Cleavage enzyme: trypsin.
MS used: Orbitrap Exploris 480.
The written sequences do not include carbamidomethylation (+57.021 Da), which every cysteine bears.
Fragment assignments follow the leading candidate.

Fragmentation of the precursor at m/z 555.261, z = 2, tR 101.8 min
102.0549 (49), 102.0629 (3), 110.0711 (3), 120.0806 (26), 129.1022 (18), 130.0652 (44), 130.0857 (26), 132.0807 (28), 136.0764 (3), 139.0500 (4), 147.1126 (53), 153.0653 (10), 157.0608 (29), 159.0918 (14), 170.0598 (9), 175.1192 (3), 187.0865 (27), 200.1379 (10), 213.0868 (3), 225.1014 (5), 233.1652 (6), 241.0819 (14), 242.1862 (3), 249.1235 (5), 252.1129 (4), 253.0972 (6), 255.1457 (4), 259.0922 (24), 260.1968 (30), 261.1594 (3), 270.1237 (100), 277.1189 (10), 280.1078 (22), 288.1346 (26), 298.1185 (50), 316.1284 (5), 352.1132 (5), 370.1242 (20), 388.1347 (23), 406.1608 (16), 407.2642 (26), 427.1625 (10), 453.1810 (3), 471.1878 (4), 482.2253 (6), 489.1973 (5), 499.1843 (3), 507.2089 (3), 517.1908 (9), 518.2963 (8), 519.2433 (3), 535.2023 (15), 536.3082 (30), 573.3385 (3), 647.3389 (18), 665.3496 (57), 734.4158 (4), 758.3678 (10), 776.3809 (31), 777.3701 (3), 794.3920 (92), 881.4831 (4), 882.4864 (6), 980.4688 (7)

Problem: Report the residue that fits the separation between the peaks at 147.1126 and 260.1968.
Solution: The difference is 113.0842, which corresponds to leucine or isoleucine (L/I), residue mass 113.0841.

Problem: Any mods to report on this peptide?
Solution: None.

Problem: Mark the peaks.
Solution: {"y1+": 147.1126, "y2+": 260.1968, "y3+": 407.2642, "y4+": 536.3082, "y5+": 665.3496, "y6+": 794.3920, "y7+": 980.4688, "b2+": 316.1284, "y1-H2O+": 129.1022, "y1-NH3+": 130.0857, "y2-H2O+": 242.1862, "y4-H2O+": 518.2963, "y5-H2O+": 647.3389, "y6-H2O+": 776.3809, "y6-NH3+": 777.3701, "y7-NH3++": 482.2253, "b2-H2O+": 298.1185, "b3-H2O+": 427.1625, "a1+": 102.0549, "a2+": 288.1346, "internal FI-CO": 233.1652, "internal EE-H2O": 241.0819, "internal EF-CO": 249.1235, "internal EE": 259.0922, "internal FI": 261.1594, "internal EF": 277.1189, "internal EEE-H2O": 370.1242, "internal EEE": 388.1347, "internal EEF": 406.1608, "internal EEFI": 519.2433, "internal EEEF": 535.2023, "imm F": 120.0806, "imm W": 159.0918}

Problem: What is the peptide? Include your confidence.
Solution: EWEEEFIK (0.99)

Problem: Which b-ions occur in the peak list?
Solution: b2.

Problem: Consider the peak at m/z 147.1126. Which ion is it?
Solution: The ion observed at m/z 147.1126 is y1+. It represents the last residue (K), charge 1+.

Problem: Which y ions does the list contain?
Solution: y1, y2, y3, y4, y5, y6 and y7.

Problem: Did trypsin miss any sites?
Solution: No, none.